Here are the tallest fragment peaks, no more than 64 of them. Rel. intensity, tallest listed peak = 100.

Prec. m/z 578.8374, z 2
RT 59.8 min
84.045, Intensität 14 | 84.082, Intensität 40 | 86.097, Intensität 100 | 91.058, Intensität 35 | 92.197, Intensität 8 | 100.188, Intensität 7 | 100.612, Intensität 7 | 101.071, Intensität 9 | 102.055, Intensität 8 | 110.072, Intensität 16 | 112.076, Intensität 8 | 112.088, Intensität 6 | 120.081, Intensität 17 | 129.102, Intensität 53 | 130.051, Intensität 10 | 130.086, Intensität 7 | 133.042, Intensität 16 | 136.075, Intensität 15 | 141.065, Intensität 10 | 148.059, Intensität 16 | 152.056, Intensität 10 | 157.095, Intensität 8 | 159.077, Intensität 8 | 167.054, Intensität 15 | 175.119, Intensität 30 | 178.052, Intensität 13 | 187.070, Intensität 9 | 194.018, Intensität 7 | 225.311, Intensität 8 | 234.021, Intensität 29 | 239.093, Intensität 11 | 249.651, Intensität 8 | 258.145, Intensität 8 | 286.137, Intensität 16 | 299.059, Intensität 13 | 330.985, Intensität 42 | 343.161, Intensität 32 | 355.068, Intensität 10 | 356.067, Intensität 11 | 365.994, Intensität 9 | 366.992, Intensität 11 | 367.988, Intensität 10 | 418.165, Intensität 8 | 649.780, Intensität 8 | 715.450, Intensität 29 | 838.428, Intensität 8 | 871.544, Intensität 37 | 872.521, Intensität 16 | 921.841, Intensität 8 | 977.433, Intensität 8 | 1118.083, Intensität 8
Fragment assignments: {"175.119": "y1", "715.450": "y6", "871.544": "y8", "187.070": "b2", "286.137": "b3", "343.161": "b4", "159.077": "a2", "258.145": "a3", "84.045": "imm. E-H2O", "84.082": "imm. K-NH3", "86.097": "imm. L/I", "102.055": "imm. E", "112.088": "imm. R-NH3"}
Shortlist:
1) (+27.99)-SAVGVAEVLKR, probability 70%

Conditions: The sample originates from Trypanosoma brucei. Experimental condition: material: culture supernatant (released proteins); medium: Creek's Minimal Medium without serum; time: stumpy form; extract: acetone-precipitated protein, in-gel trypsin digest. The digesting enzyme was trypsin. Spectrometer: Q Exactive.